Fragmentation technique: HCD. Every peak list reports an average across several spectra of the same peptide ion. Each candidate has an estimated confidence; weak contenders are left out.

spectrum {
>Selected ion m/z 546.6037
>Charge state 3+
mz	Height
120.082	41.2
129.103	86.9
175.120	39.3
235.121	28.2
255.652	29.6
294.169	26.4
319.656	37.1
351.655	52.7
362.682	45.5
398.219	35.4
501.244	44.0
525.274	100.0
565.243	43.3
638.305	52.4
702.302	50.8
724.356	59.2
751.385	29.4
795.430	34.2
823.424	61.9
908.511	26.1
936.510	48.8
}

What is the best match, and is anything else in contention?
1. RHPFEGVLHNM[Oxidation]ER - 99%

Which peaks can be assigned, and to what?
- Imm-F, 120.082
- y1, 175.120
- internal-HP, 235.121
- b2, 294.169
- y5-CH4SO 2+, 319.656
- y5 2+, 351.655
- b6 2+, 362.682
- y4-CH4SO, 501.244
- parent-CH4SO 3+, 525.274
- y4, 565.243
- y5-CH4SO, 638.305
- y5, 702.302
- b6, 724.356
- y6-CH4SO, 751.385
- a7, 795.430
- b7, 823.424
- a8, 908.511
- b8, 936.510

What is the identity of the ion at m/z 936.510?
Identity of m/z 936.510: b8 - the first 8 residues (RHPFEGVL), charge 1+.

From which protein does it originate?
UvrABC system protein A (uvrA, P0A698), residues 371 to 383.